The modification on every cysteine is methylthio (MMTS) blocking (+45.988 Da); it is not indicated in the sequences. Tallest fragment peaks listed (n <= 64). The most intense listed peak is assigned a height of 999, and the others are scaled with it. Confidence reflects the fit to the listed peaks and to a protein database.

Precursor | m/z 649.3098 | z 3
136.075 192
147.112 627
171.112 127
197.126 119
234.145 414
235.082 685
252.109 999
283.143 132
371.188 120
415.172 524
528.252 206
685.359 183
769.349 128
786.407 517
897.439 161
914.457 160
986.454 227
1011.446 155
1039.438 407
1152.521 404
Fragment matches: 147.112 is y1+ +K, 234.145 is y2+ +S, 685.359 is y6+, 786.407 is y7+ +T, 914.457 is y8+ +Q, 252.109 is b2+ +NH, 415.172 is b3+ +Y, 528.252 is b4+ +I, 897.439 is y8-NH3+, 235.082 is b2-NH3+, 769.349 is b7-H2O+, 136.075 is immonium Y
Plausible peptides:
#1 NHYITASNMQTSHQVSK (confidence 0.99)
Modified residues: none
Formula: C81H128N26O28S
Mass error: -1.9 ppm
Matched intensity: 74%
Bond coverage: 8 of 16
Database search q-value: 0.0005
Protein's organism: Saccharomyces cerevisiae
Precursor neutral mass: 1944.908 Da
Stretches of unproven order: N1-H2, T5-M9, S12-V15

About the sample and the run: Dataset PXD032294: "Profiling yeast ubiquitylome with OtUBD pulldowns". The specimen is from Saccharomyces cerevisiae. Conditions of this sample: material: whole cell lysate, affinity pulldown eluate; medium: YPD; time: mid-exponential phase. The peptides result from digestion with trypsin. Recorded on Q Exactive.